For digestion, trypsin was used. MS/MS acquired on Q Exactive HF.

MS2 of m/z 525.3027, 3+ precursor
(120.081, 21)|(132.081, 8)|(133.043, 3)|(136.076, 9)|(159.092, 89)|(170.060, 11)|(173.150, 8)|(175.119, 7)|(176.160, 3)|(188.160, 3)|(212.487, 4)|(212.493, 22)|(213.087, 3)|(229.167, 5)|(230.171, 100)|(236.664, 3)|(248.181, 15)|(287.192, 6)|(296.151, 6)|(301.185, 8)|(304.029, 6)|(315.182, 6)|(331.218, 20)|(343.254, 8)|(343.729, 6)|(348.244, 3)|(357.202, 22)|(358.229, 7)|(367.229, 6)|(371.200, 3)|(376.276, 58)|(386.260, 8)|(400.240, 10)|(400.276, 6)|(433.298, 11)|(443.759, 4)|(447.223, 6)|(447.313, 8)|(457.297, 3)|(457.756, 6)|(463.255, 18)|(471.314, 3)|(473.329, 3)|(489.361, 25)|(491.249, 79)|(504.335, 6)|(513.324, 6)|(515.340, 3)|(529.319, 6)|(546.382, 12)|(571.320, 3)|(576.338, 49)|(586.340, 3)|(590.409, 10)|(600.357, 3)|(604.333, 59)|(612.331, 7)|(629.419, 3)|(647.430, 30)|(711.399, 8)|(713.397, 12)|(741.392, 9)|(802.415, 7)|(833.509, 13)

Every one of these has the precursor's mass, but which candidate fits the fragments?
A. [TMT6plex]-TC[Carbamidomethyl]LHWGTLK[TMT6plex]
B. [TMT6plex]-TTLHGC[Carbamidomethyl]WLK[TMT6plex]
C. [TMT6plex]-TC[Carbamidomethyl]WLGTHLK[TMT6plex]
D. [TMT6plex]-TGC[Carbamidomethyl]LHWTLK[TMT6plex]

A, namely [TMT6plex]-TC[Carbamidomethyl]LHWGTLK[TMT6plex]. Matched fragment ions of the b and y series: 10 for A, 3 for B, 4 for C and 4 for D.

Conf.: 0.99
Fragment ions:
230.171 whole tag
159.092 immonium W
491.249 b2
604.333 b3
376.276 y1
576.338 a3
647.430 y4
489.361 y2
331.218 b1
463.255 a2
833.509 y5
713.397 a4
590.409 y3
741.392 b4
287.192 y3-NH3²⁺
133.043 immonium C(cam)
371.200 b4²⁺
629.419 y4-H2O